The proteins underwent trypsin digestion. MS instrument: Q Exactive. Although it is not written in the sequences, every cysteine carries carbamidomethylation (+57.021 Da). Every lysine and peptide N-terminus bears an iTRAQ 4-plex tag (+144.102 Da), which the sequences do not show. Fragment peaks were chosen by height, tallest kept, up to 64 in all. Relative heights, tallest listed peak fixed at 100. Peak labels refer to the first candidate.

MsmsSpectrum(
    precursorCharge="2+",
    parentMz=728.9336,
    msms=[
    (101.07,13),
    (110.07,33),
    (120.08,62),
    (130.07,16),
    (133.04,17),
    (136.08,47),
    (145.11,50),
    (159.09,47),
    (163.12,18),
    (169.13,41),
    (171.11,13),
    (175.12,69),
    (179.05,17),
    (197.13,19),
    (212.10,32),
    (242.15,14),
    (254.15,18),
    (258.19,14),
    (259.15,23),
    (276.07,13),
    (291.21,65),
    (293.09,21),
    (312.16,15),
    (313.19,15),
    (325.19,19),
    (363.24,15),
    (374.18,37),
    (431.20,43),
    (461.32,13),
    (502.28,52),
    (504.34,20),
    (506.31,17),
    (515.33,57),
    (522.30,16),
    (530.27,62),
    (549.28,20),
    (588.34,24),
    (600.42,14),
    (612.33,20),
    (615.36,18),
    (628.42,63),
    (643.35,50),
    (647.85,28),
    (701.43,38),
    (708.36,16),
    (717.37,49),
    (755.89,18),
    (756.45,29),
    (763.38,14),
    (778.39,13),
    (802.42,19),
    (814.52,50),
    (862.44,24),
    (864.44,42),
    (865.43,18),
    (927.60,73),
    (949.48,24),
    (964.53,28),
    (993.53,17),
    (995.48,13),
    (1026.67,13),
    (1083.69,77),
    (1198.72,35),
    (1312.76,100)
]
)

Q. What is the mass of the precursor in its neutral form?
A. (m/z − 1.00728) × 2 = 1455.853 Da.

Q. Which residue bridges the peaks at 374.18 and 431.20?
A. The observed gap, 57.02, agrees with the residue mass of glycine (G), 57.02.

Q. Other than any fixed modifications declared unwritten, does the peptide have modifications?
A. Modifications to report: none.

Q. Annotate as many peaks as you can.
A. 101.07 = imm Q, 145.11 = whole tag, 175.12 = y1+, 259.15 = b1+, 313.19 = int LQA, 374.18 = b2+, 431.20 = b3+, 502.28 = a4+, 530.27 = b4+, 615.36 = a5+, 643.35 = b5+, 701.43 = y6+, 814.52 = y7+, 927.60 = y8+, 1026.67 = y9+, 1083.69 = y10+, 1198.72 = y11+

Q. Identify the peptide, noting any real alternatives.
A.
  NDGVLLLQALTR | 99%

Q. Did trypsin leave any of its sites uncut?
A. None.

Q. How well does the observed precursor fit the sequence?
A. The computed m/z is 728.9338; the error is therefore -0.3 ppm.

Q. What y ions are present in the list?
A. y1, y6, y7, y8, y9, y10 and y11.